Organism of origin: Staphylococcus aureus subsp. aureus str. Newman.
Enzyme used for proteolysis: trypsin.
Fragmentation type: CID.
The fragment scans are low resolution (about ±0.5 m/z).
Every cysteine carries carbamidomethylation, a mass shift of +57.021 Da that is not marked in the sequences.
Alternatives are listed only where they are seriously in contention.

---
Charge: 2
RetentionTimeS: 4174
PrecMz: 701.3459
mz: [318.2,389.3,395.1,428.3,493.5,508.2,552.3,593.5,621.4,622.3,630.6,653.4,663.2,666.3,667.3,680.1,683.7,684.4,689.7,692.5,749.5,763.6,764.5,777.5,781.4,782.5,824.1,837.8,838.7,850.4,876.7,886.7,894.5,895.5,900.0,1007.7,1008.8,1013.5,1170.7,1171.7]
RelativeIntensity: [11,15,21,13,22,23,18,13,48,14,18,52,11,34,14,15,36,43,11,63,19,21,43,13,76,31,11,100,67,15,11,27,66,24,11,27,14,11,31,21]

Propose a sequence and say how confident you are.
* ACYLLQTYANGK: confident

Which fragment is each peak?
318.2	y3
389.3	y4
395.1	b3
508.2	b4
552.3	y5
593.5	a5
621.4	b5
622.3	b5 isotope
653.4	y6
666.3	y11^2
692.5	parent-H2O^2
749.5	b6
781.4	y7
782.5	y7 isotope
850.4	b7
894.5	y8
895.5	y8 isotope
1007.7	y9
1008.8	y9 isotope
1013.5	b8
1170.7	y10
1171.7	y10 isotope

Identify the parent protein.
Phenylalanine--tRNA ligase beta subunit (pheT, Q9AGR3), residues 384 to 395; number of other genes with the same peptide: 4.

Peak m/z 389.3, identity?
m/z 389.3 is due to y4, that is, the last 4 residues (ANGK), charge 1+.